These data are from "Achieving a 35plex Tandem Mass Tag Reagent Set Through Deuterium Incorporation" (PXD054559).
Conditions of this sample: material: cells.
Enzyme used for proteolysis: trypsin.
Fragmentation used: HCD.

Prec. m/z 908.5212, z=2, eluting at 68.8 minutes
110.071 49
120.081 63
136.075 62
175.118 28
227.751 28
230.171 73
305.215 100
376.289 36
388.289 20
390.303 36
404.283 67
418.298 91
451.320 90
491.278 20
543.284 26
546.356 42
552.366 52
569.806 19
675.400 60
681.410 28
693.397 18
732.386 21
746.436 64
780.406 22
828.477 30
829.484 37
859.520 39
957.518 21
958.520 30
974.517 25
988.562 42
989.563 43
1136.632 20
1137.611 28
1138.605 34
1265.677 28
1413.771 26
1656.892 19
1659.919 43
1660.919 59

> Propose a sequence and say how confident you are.
[+304.2071]-LQEALEFETK[+304.2071]
How sure: 0.99
Also possible: -

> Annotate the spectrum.
451.320 [y1 +K[+304.2071]] | 552.366 [y2 +T] | 681.410 [y3 +E] | 828.477 [y4 +F] | 957.518 [y5 +E] | 418.298 [b1 +[+304.2071]-L] | 546.356 [b2 +Q] | 675.400 [b3 +E] | 746.436 [b4 +A] | 859.520 [b5 +L] | 988.562 [b6 +E] | 390.303 [a1] | 120.081 [imm(F)] | 305.215 [tag ion] | 989.563 [b6 isotope]
Probable second peptide in the scan: [+304.2071]-GEPSGIEPSGLEEPPGPFVPEAAR, 3+, precursor 908.46. Ions: 175.118 [y1] | 491.278 [b2] | 543.284 [y5] | 732.386 [b5] | 974.517 [b7] | 1137.611 [y11]